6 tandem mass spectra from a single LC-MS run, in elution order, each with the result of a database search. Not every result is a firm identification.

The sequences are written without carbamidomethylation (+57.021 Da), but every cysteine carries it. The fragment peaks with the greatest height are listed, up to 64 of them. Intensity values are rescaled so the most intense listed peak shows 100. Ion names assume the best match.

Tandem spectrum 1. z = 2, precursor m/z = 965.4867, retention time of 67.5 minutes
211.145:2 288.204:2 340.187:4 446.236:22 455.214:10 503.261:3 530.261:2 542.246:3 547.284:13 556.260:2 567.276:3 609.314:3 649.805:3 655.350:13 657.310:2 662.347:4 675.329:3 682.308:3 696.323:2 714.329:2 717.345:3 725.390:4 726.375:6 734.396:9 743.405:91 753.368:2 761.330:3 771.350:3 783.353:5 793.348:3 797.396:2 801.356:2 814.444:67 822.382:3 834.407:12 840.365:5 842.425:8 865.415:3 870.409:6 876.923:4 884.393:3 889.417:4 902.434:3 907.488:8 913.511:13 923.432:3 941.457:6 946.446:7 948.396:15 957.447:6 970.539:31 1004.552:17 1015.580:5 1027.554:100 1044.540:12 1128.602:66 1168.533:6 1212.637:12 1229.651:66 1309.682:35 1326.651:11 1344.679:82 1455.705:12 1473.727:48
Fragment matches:
ion	m/z
int PL	211.145
int PLE	340.187
y4	446.236
int PLED	455.214
y5-NH3	530.261
y5	547.284
int PLEDT	556.260
b6-H2O	567.276
int PLEDTT	657.310
b7-H2O	682.308
y7-H2O	725.390
y7-NH3	726.375
y7	743.405
b8-H2O	783.353
y8	814.444
y17^2	842.425
b9-H2O	884.393
y9	913.511
y10	970.539
y11	1027.554
y12	1128.602
y13	1229.651
y14	1344.679
y15-H2O	1455.705
y15	1473.727
Assignment: GTSPLEDTTGGVAPVTPSSR as its M+1 isotope (0.99)
Modifications: none
Calculated monoisotopic mass: 1927.9487 Da
Share of listed intensity explained: 73%
Protein's organism: Toxoplasma gondii
Observed mass: 1928.959 Da (M+1 peak)

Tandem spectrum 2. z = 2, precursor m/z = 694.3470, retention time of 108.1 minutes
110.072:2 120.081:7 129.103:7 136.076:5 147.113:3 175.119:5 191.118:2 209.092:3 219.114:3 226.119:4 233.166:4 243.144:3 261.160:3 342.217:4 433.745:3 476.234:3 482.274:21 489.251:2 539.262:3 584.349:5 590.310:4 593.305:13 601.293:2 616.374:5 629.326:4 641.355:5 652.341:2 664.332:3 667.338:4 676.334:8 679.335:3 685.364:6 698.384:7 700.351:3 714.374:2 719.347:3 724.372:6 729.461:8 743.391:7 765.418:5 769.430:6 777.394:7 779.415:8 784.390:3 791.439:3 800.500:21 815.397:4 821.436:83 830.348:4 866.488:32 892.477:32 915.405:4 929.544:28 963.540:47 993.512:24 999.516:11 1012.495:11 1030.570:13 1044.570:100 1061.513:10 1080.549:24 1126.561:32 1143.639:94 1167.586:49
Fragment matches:
ion	m/z
immonium F	120.081
y1	175.119
a2	191.118
b2	219.114
int PMFI	489.251
y6	724.372
y7	821.436
y8	892.477
y9	993.512
y10	1080.549
y11	1167.586
Assignment: FASSTAPMFITGR as its M+2 isotope (0.90)
Modifications: none
Calculated monoisotopic mass: 1384.6809 Da
Share of listed intensity explained: 28%
Protein's organism: Toxoplasma gondii
Observed mass: 1386.679 Da (M+2 peak)

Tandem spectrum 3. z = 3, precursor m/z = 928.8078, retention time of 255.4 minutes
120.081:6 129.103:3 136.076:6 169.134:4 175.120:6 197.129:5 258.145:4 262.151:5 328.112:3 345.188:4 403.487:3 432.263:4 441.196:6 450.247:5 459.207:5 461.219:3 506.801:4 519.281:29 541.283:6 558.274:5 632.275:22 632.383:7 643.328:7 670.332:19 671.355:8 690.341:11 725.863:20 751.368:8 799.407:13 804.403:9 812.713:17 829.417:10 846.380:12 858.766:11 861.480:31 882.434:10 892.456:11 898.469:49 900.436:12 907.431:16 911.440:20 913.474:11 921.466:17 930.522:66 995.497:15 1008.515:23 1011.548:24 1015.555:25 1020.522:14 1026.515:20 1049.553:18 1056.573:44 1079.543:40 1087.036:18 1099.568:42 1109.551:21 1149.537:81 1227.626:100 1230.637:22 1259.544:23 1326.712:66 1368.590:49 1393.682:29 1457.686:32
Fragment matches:
ion	m/z
immonium Y	136.076
y1	175.120
int SAV	258.145
y2	262.151
y4	432.263
y5	519.281
b10-NH3^2	541.283
y6	632.383
b6	671.355
b7	799.407
y8	861.480
b8	898.469
y9	1008.515
b9	1011.548
y10-CH4SO	1015.555
y10	1079.543
b11	1227.626
y12-CH4SO	1230.637
b12	1326.712
y13	1457.686
Assignment: RISAQDQVLSEVYSQAM[+15.9949]TQLSAVSR as its M+1 isotope (0.99)
Modifications: oxidation on M17
Calculated monoisotopic mass: 2782.3920 Da
Share of listed intensity explained: 40%
Observed mass: 2783.402 Da (M+1 peak)

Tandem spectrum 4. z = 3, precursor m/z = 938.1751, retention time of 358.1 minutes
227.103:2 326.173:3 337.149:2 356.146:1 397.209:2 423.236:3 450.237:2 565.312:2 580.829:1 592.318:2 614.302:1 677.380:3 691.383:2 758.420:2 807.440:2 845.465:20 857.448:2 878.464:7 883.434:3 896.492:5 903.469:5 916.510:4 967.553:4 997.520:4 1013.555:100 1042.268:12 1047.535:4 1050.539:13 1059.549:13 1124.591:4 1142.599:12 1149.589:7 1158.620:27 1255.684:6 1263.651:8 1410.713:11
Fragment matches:
ion	m/z
b2	227.103
int VPE	326.173
b3-H2O	337.149
int PEVA	397.209
y8^2	423.236
b4-H2O	450.237
int PLFAY	592.318
y6	677.380
int PLFAYV	691.383
b7-H2O	807.440
y8	845.465
b8	896.492
y9	916.510
y10	1013.555
b9	1059.549
y11-H2O	1124.591
y11	1142.599
b10	1158.620
b11	1255.684
Assignment: EPQLPLFAYVPEVALEPAPAGQGLFR as its M+3 isotope (0.90)
Modifications: none
Calculated monoisotopic mass: 2808.4851 Da
Share of listed intensity explained: 71%
Observed mass: 2811.503 Da (M+3 peak)

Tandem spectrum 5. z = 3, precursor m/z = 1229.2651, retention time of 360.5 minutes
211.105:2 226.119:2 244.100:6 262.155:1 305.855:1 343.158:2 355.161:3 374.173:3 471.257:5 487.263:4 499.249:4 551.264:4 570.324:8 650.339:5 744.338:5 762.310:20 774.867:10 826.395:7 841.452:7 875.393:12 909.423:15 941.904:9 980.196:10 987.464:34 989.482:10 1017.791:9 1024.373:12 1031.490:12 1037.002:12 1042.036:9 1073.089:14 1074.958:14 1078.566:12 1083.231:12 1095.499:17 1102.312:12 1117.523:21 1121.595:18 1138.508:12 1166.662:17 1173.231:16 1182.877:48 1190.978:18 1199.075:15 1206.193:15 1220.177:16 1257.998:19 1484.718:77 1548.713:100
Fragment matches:
ion	m/z
int PQE	355.161
int PFE	374.173
b4	471.257
y5-CH4SO	487.263
y5	551.264
b5	570.324
y6	650.339
int PFELCD	762.310
y14^2	774.867
y8	909.423
y10	1095.499
y14-CH4SO	1484.718
y14	1548.713
Assignment: VKDQVPFELCDIILEFSTPQEVDACVVTM[+15.9949]AGR as its M+3 isotope (0.60); or something else (0.40)
Observed mass: 3684.773 Da (M+3 peak)

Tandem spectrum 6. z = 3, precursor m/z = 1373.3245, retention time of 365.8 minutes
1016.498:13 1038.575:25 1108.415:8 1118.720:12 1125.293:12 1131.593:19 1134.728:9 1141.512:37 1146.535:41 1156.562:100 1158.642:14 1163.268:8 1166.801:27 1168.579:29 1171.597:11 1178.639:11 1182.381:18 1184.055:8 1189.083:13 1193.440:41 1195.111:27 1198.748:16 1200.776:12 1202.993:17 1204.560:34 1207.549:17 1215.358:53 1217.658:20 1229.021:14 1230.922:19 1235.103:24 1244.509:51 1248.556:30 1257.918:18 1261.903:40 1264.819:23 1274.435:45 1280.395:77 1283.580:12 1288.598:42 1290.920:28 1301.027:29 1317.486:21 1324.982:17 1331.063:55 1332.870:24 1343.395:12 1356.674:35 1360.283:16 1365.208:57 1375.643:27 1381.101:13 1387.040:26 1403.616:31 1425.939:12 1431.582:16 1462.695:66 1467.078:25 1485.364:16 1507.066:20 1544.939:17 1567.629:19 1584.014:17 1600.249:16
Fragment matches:
ion	m/z
y12	1156.562
y14	1356.674
Assignment: SPFAAPQQLVDEEVEEGLAAFAACDLSLPSASSPSSATHK as its M+3 isotope (0.25); or SPFAAPQ[+0.9840]QLVDEEVEEGLAAFAACDLSLPSASSPSSATHK as its M+2 isotope (0.15); or SPFAAPQQ[+0.9840]LVDEEVEEGLAAFAACDLSLPSASSPSSATHK as its M+2 isotope (0.15); or KPVLNDQNWAGRSPFADGETPDICMDNIRENEISTK (0.05); or something else (0.40)
Observed mass: 4116.952 Da (M+3 peak)

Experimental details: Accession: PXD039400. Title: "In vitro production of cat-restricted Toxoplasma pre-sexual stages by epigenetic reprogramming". Species in the dataset: Homo sapiens and Toxoplasma gondii RH. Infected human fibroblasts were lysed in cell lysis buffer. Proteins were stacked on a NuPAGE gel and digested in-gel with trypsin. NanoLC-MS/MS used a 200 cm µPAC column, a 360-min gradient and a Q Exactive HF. Sample conditions: strain: RH AP2XII-1 mAID / AP2XI-2 mAID; material: infected human foreskin fibroblast cells; genotype: AP2XII-1 and AP2XI-2 conditional double knockdown (auxin-inducible degron); treatment: indole-3-acetic acid (AP2 depletion); time: 48 h; medium: DMEM with 10% fetal bovine serum. Digest: trypsin. Spectrometer: Q Exactive HF.